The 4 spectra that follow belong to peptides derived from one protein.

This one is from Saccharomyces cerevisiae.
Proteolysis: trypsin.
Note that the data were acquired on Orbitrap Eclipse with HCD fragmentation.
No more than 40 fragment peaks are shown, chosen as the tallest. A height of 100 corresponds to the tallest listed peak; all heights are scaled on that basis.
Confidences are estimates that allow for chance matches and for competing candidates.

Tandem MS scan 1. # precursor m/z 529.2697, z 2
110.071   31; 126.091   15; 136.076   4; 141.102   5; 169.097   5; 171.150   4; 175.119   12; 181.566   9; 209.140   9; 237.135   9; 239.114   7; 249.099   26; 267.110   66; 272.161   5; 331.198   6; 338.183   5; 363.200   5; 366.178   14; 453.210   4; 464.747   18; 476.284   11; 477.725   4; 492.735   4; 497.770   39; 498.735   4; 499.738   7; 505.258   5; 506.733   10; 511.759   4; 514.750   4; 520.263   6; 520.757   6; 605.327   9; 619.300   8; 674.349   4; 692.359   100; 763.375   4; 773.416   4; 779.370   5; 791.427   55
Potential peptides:
1) (ac)-SHVSEISTR 85%
What each peak is: 175.119 = y1; 363.200 = y3; 476.284 = y4; 605.327 = y5; 692.359 = y6; 791.427 = y7; 464.747 = y8^2; 267.110 = b2; 366.178 = b3; 453.210 = b4; 674.349 = y6-H2O; 773.416 = y7-H2O; 249.099 = b2-H2O; 239.114 = a2; 338.183 = a3; 520.263 = precursor-H2O^2; 520.757 = precursor-NH3^2; 209.140 = HV-CO internal; 237.135 = HV internal; 110.071 = immonium H

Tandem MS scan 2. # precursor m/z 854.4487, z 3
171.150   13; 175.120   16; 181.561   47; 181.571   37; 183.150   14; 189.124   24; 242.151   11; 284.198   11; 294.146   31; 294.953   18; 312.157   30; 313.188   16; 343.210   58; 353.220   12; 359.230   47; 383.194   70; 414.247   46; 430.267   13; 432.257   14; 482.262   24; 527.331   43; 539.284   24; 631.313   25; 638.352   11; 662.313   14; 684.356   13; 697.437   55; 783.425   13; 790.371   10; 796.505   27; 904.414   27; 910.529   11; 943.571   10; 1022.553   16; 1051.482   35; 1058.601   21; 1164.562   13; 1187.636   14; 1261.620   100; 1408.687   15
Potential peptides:
1) VVNDELLK(ac)SLFPLFNQDDSGLR 99%
What each peak is: 175.120 = y1; 432.257 = y4; 662.313 = y6; 790.371 = y7; 904.414 = y8; 1051.482 = y9; 1164.562 = y10; 1261.620 = y11; 631.313 = y11^2; 1408.687 = y12; 313.188 = b3; 783.425 = b7; 414.247 = y4-H2O; 1022.553 = b9-H2O; 171.150 = a2

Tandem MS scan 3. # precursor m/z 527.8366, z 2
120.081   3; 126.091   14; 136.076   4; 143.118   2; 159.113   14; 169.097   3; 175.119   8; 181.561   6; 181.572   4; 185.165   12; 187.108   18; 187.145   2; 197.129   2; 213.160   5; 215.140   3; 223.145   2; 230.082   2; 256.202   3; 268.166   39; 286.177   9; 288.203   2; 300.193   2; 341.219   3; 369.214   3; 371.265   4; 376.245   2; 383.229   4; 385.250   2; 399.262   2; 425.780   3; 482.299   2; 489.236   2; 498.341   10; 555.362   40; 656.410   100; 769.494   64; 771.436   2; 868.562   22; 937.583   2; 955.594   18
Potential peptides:
1) VSVITGPLIR 99%
What each peak is: 175.119 = y1; 288.203 = y2; 498.341 = y4; 555.362 = y5; 656.410 = y6; 769.494 = y7; 385.250 = y7^2; 868.562 = y8; 955.594 = y9; 187.108 = b2; 286.177 = b3; 399.262 = b4; 376.245 = y7-H2O^2; 425.780 = y8-H2O^2; 937.583 = y9-H2O; 169.097 = b2-H2O; 268.166 = b3-H2O; 482.299 = b5-H2O; 159.113 = a2; 371.265 = a4; 185.165 = VI-CO internal; 187.145 = IT-CO internal; 197.129 = IT-H2O internal; 213.160 = VI internal; 215.140 = IT internal; 300.193 = SVI internal; 369.214 = ITGP internal

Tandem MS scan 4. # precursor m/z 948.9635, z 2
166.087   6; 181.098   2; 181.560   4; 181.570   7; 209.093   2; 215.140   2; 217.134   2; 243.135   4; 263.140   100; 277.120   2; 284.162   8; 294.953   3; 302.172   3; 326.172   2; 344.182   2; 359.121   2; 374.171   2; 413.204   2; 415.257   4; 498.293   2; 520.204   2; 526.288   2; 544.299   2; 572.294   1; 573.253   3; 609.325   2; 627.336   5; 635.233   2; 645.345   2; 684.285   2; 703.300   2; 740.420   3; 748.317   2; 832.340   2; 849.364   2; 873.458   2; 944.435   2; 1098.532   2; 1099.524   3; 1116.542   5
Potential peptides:
1) STILETLDNEFELEPF 99%
What each peak is: 166.087 = y1; 263.140 = y2; 302.172 = b3; 415.257 = b4; 544.299 = b5; 645.345 = b6; 873.458 = b8; 1116.542 = b10; 374.171 = y3-H2O; 284.162 = b3-H2O; 526.288 = b5-H2O; 627.336 = b6-H2O; 740.420 = b7-H2O; 1098.532 = b10-H2O; 1099.524 = b10-NH3; 215.140 = TI internal; 243.135 = LE internal; 277.120 = EF internal; 326.172 = LET-H2O internal; 344.182 = LET internal; 359.121 = DNE internal; 520.204 = NEFE internal

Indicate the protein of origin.
eIF-2-alpha kinase activator GCN1 (GCN1, P33892).